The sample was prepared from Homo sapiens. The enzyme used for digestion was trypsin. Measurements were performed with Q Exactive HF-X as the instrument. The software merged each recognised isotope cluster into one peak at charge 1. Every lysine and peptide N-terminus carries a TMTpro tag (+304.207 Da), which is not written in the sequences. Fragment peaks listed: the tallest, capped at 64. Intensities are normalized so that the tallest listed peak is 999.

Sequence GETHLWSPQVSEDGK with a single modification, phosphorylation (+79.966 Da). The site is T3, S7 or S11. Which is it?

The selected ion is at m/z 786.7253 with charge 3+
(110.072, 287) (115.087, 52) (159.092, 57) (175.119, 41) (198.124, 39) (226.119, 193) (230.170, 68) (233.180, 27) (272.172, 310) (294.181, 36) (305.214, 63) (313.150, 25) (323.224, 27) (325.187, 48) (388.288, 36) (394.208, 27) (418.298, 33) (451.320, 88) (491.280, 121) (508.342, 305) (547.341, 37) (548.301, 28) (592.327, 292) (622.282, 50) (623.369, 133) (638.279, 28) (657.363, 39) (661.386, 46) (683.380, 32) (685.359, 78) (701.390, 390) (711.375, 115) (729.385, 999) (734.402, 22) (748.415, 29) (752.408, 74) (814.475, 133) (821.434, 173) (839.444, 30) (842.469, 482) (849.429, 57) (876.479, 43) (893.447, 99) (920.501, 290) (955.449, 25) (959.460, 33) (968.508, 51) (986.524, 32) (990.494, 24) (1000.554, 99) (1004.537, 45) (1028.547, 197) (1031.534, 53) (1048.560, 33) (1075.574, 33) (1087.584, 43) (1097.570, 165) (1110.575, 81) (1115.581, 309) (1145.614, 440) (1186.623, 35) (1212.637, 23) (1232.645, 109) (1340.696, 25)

ion(s): b7 at 1115.581, b8 at 1212.637 and b9 at 1340.696 | fits: S11 | does not fit: S7. The modification must be on S11, not on T3, to fit b4 at 729.385, b5 at 842.469 and b7 at 1115.581. site: S11 | peptide: GETHLWSPQVS[Phospho]EDGK.

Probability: 0.99
Marked peaks:
ion	m/z
y1	451.32
y2	508.34
y3	623.37
y4	752.41
b2	491.28
b3	592.33
b4	729.39
b5	842.47
b6	1028.55
b7	1115.58
b8	1212.64
b9	1340.70
y4-18	734.40
y5-98	821.43
y6-98	920.50
y7-98	1048.56
y8-98	1145.61
y9-98	1232.65
b4-18	711.38
b7-18	1097.57
a4	701.39
a5	814.48
a6	1000.55
a7	1087.58
int(PQ-28)	198.12
int(PQ)	226.12
int(SPQ)	313.15
int(PQV)	325.19
imm(H)	110.07
imm(W)	159.09
whole tag	305.21